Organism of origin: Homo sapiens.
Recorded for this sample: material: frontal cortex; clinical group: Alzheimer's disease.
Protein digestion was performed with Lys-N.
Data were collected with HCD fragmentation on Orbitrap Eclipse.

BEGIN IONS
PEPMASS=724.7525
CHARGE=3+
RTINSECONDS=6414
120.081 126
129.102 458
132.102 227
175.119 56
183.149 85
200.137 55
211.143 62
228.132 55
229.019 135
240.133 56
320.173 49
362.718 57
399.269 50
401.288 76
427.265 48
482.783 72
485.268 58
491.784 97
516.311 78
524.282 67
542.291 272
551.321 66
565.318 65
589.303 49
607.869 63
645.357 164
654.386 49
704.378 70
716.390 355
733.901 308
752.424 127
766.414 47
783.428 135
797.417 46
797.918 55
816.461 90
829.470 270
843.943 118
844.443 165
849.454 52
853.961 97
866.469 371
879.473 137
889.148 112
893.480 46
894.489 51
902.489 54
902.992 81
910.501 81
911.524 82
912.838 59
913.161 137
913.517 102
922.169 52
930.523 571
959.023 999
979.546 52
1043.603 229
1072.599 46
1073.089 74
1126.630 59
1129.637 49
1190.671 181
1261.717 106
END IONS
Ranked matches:
1. KANINIEKAFLTLAEDILR (prob. 0.99)
Molecular formula: C98H166N26O29
Monoisotopic mass: 2171.2314 Da
Precursor error: +2.0 ppm
Explained intensity: 38%
Taxon: Homo sapiens
Peak assignments: [(175.119, "y1"), (401.288, "y3"), (516.311, "y4"), (645.357, "y5"), (716.390, "y6"), (829.470, "y7"), (930.523, "y8"), (1043.603, "y9"), (1190.671, "y10"), (1261.717, "y11"), (816.461, "y14++"), (200.137, "b2"), (427.265, "b4"), (654.386, "b6"), (783.428, "b7"), (911.524, "b8"), (491.784, "b9++"), (1129.637, "b10"), (565.318, "b10++"), (524.282, "b5-NH3"), (766.414, "b7-NH3"), (894.489, "b8-NH3"), (482.783, "b9-H2O++"), (399.269, "a4"), (120.081, "immonium F")]
Probably mixed in: KEGGLGPLNIPLLADVTRRLSEDYGVL/4 at m/z 724.65, with y1 132.102, b5 485.268, b6 542.291, b8 752.424, b9 866.469, b10 979.546